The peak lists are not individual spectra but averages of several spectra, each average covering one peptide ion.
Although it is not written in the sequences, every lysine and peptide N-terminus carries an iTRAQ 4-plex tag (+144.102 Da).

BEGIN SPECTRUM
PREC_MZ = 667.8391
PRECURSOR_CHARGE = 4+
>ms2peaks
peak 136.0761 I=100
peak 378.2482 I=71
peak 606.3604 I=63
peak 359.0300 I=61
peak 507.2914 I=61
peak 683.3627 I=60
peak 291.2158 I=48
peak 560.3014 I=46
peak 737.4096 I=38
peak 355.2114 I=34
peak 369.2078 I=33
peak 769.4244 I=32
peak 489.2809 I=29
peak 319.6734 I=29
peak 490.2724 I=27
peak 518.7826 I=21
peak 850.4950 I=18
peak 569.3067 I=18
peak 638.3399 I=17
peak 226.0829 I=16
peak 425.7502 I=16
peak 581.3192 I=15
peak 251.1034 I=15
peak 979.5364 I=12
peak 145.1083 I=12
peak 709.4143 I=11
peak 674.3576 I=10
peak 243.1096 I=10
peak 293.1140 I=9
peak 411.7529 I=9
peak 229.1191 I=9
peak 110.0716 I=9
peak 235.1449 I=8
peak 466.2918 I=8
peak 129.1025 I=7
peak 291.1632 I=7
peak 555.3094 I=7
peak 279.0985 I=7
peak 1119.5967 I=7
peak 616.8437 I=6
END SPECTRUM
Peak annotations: 291.2158 [y1], 378.2482 [y2], 507.2914 [y3], 606.3604 [y4], 769.4244 [y5], 466.2918 [b3], 581.3192 [b4], 291.1632 [b4 2+], 638.3399 [b5], 319.6734 [b5 2+], 737.4096 [b6], 369.2078 [b6 2+], 850.4950 [b7], 425.7502 [b7 2+], 979.5364 [b8], 490.2724 [b8 2+], 518.7826 [b9 2+], 569.3067 [b10 2+], 683.3627 [b12 2+], 489.2809 [y3-H2O], 1119.5967 [b10-H2O], 560.3014 [b10-H2O 2+], 616.8437 [b11-H2O 2+], 674.3576 [b12-H2O 2+], 709.4143 [a6], 229.1191 [int. ID], 243.1096 [int. NQ], 251.1034 [int. DY-CO], 279.0985 [int. DY], 293.1140 [int. YE], 110.0716 [Imm-H], 136.0761 [Imm-Y], 145.1083 [tag ion]
First choice: AIHDGVIEGTIDYENQYVESK
Estimated confidence: 99%
PTMs: only the fixed ones; Chemical formula: C112[13C]6H182N28[15N]2O40; Calculated mass: 2667.3272 Da; Explained intensity: 86%

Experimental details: The sample material stems from Plasmodium falciparum. Fragmentation mode: HCD.